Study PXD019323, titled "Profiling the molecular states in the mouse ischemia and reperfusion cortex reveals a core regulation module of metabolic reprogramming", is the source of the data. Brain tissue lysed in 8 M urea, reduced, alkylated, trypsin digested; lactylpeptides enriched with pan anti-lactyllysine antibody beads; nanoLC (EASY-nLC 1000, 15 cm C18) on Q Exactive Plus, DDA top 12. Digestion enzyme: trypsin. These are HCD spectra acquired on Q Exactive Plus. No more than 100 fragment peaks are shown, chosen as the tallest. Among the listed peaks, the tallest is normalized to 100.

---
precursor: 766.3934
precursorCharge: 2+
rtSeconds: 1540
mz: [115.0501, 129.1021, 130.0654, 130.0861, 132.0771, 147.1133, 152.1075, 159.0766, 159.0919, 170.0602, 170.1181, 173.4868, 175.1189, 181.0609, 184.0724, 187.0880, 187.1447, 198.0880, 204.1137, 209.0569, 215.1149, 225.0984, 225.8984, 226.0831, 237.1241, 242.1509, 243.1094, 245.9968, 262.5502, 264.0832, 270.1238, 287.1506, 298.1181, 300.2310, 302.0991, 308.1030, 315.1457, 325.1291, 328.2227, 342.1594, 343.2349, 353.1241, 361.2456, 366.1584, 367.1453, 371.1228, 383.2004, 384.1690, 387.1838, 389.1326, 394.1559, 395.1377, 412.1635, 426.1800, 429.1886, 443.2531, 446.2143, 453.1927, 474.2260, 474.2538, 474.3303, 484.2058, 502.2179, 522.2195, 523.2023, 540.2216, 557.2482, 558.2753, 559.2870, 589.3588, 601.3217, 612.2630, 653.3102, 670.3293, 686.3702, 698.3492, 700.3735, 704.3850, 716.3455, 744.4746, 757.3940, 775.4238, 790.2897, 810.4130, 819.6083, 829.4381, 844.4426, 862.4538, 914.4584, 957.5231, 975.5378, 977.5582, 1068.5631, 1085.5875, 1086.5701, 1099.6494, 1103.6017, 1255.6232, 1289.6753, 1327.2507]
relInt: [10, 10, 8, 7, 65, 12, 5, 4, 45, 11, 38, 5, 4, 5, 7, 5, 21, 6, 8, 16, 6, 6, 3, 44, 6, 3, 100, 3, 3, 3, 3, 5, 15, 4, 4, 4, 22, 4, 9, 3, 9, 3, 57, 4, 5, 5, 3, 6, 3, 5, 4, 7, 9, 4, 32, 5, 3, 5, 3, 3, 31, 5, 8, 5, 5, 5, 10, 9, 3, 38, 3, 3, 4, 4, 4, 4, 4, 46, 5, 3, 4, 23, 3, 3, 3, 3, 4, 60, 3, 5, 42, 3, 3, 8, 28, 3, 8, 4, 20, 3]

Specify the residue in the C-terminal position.
K, lysine.

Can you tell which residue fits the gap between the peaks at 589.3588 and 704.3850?
Peak-to-peak difference 115.0262; matches aspartate (D), residue mass 115.0269.

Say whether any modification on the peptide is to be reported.
Yep: hydroxyisobutyrylation on K11.

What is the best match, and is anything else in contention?
NQWQLSADDLK(+86.04)K
Certainty: 90%

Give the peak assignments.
[(129.1021, "y1-H2O"), (130.0861, "y1-NH3"), (147.1133, "y1"), (159.0766, "int. SA"), (159.0919, "imm(W)"), (215.1149, "a2"), (225.0984, "b2-H2O"), (226.0831, "b2-NH3"), (242.1509, "int. QL"), (243.1094, "b2"), (287.1506, "int. QW-CO"), (300.2310, "int. LK(+86.04)-CO"), (302.0991, "int. ADD"), (315.1457, "int. QW"), (328.2227, "int. LK(+86.04)"), (343.2349, "y2-H2O"), (361.2456, "y2"), (389.1326, "int. SADD"), (412.1635, "b3-NH3"), (429.1886, "b3"), (443.2531, "int. DLK(+86.04)"), (474.3303, "y3"), (540.2216, "b4-NH3"), (557.2482, "b4"), (558.2753, "int. DDLK(+86.04)"), (589.3588, "y4"), (653.3102, "b5-NH3"), (670.3293, "b5"), (686.3702, "y5-H2O"), (700.3735, "y11-H2O²⁺"), (704.3850, "y5"), (757.3940, "precursor-H2O²⁺"), (775.4238, "y6"), (844.4426, "y7-H2O"), (862.4538, "y7"), (957.5231, "y8-H2O"), (975.5378, "y8"), (1085.5875, "y9-H2O"), (1086.5701, "y9-NH3"), (1103.6017, "y9"), (1289.6753, "y10")]

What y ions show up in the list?
y1, y2, y3, y4, y5, y6, y7, y8, y9 and y10.

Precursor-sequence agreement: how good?
Since the calculated m/z is 766.3912, the error works out to +2.9 ppm.

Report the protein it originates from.
2',3'-cyclic-nucleotide 3'-phosphodiesterase (Cnp, P16330), residues 164 to 175.